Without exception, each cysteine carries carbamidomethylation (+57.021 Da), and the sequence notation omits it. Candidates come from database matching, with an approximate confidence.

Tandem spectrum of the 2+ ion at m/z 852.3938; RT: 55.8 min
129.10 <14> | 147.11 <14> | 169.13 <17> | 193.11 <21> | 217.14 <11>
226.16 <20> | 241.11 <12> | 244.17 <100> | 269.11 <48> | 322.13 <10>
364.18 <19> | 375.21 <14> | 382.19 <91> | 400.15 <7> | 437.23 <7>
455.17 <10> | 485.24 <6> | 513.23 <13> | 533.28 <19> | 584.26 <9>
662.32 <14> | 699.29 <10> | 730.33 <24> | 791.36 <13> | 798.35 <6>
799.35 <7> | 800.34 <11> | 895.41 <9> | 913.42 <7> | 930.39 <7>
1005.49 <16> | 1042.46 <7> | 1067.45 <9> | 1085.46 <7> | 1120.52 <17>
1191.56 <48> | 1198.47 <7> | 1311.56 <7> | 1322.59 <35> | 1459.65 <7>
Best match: LMHMADTIEEGTMPK
Probability correct: 99%
Lower-ranked matches: none in contention
Monoisotopic mass: 1702.7728 Da
Error: +0.1 ppm
Share of listed intensity explained: 86%
Precursor neutral mass: 1702.773 Da
Stretches of unproven order: L1-M2, G11-T12
Assignments: y2 = 244.17, b3 = 382.19, internal-MH = 269.11, y11 = 1191.56, y12 = 1322.59, y13++ = 730.33, y2-H2O = 226.16, b3-H2O = 364.18, y5 = 533.28, y10 = 1120.52, y9 = 1005.49, y1 = 147.11, y3 = 375.21, y6 = 662.32, y1-H2O = 129.10, b4 = 513.23, y7 = 791.36, internal-MH-CO = 241.11, a2 = 217.14, b7 = 800.34, internal-HMAD = 455.17, b6 = 699.29, b5 = 584.26, b8-H2O = 895.41, b12-H2O = 1311.56, internal-MHM = 400.15, b9 = 1042.46, b8 = 913.42, y13 = 1459.65, a4 = 485.24

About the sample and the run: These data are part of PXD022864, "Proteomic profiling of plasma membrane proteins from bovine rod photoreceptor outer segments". Species in the dataset: Bos taurus and Mus musculus. Protease: trypsin. MS/MS on Q Exactive HF, fragmentation by HCD.